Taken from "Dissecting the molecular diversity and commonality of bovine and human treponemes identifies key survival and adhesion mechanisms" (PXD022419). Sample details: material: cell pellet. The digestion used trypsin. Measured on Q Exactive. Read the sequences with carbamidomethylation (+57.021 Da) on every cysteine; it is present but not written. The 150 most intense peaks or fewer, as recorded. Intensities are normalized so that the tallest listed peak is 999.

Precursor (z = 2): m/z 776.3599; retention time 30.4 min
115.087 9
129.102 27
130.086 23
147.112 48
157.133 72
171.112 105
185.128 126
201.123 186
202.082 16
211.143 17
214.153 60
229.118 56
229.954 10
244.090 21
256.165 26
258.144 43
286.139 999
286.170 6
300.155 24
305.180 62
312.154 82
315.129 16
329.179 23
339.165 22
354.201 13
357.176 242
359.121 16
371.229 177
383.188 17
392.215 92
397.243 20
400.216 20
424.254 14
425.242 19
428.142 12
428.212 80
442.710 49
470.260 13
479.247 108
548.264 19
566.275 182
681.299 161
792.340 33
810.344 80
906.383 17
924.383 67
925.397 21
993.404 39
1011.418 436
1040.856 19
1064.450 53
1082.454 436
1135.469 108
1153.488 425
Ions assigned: 147.112 -> y1 +K, 305.180 -> y3 +GT, 392.215 -> y4 +S, 479.247 -> y5 +S, 566.275 -> y6 +S, 681.299 -> y7 +D, 810.344 -> y8 +E, 924.383 -> y9 +N, 1011.418 -> y10 +S, 1082.454 -> y11 +A, 1153.488 -> y12 +A, 171.112 -> b2 +LG, 286.139 -> b3 +D, 470.260 -> b5 +IA, 129.102 -> y1-18, 130.086 -> y1-17, 548.264 -> y6-18, 792.340 -> y8-18, 906.383 -> y9-18, 993.404 -> y10-18, 1064.450 -> y11-18, 258.144 -> a3, 157.133 -> IA-28 internal, 185.128 -> IA internal, 201.123 -> DI-28 internal, 202.082 -> SN internal, 229.118 -> DI internal, 244.090 -> NE internal, 256.165 -> IAA internal, 300.155 -> DIA internal, 357.176 -> GDIA internal, 359.121 -> NED internal
Candidate peptides:
  LGDIAASNEDSSSGTK 0.99
Modified residues: none
Chemical formula: C61H102N18O29
Monoisotopic mass: 1550.7060 Da
Protein: Uncharacterized protein (HMPREF9195_00888, A0AA87NR89)